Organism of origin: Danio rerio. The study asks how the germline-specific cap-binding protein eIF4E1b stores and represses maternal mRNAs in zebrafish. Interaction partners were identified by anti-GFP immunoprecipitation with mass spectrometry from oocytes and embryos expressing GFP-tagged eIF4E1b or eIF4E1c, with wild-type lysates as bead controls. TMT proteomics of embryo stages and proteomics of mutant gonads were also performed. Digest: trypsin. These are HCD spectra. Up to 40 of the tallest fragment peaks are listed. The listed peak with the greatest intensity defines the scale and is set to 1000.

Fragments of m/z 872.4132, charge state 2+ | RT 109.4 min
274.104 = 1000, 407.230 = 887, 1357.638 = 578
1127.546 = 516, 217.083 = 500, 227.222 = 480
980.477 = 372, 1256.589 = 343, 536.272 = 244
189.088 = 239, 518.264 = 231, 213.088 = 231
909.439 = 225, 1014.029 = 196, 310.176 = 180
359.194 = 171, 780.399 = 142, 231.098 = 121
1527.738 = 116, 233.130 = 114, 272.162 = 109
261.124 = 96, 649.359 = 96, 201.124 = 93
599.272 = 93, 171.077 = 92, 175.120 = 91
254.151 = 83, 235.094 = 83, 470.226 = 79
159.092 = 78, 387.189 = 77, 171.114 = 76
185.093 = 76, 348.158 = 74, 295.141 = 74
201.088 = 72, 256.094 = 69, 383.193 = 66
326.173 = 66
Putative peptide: SEGLTEFAEMIEPYK, firm, 99%
PTMs: none | Molecular formula: C78H118N16O27S | Taxon: Danio rerio | Precursor neutral mass: 1742.812 Da
Ions assigned: 310.176 (y_2), 407.230 (y_3), 536.272 (y_4), 649.359 (y_5), 780.399 (y_6), 909.439 (y_7), 980.477 (y_8), 1127.546 (y_9), 1256.589 (y_10), 1357.638 (y_11), 1527.738 (y_13), 217.083 (b_2), 274.104 (b_3), 387.189 (b_4), 518.264 (y_4-H2O), 256.094 (b_3-H2O), 470.226 (b_5-H2O), 599.272 (b_6-H2O), 189.088 (a_2), 359.194 (a_4), 171.114 (int GL), 201.088 (int AE), 213.088 (int TE-H2O), 231.098 (int TE), 233.130 (int PY-CO), 254.151 (int GLT-H2O), 261.124 (int PY), 272.162 (int GLT), 348.158 (int EFA)